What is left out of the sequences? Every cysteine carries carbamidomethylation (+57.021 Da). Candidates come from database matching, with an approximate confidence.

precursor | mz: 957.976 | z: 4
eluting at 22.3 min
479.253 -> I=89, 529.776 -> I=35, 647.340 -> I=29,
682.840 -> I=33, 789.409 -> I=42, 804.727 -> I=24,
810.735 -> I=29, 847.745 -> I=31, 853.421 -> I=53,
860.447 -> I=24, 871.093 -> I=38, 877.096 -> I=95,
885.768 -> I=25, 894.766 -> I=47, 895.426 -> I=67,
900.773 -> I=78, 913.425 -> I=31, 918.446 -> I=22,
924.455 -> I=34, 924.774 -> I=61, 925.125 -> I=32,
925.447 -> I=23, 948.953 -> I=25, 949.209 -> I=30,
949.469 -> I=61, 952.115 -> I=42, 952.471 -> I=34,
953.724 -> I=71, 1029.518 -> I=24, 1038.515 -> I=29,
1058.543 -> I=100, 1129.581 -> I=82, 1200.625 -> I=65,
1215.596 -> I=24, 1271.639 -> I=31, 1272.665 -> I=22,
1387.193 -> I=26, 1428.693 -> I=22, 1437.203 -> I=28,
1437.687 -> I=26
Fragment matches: 647.340 y7 | 789.409 y9 +AA | 860.447 y10 +A | 479.253 y11 2+ +P | 1058.543 y12 +T | 529.776 y12 2+ | 1129.581 y13 +A | 1200.625 y14 +A | 1271.639 y15 +A | 913.425 b8 | 682.840 b12 2+ | 853.421 b24 3+ | 877.096 b25 3+ +A | 900.773 b26 3+ +A | 924.455 b27 3+ +A | 895.426 b8-H2O | 1029.518 b19-NH3 2+ | 953.724 precursor-NH3 4+
Best hit: QETKPAEEPKPEPPKTESAPDAAEAAATPAAAAATAEGK, probable, 90%
Modified residues: none
Molecular formula: C163H262N44O62
Intensity explained: 58%
Backbone bonds with an ion: 10 of 38
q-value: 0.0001
Measured neutral mass: 3827.875 Da

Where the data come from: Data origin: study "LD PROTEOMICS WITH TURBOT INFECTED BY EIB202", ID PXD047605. The sample under study is from Scophthalmus maximus. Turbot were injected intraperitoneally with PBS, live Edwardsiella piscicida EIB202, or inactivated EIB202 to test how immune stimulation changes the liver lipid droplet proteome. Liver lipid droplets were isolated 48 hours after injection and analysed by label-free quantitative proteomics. The sample: material: liver lipid droplets; time: 48 hours post-injection; treatment: PBS injection (control). Enzyme: trypsin. Fragmentation: HCD; instrument: Q Exactive HF.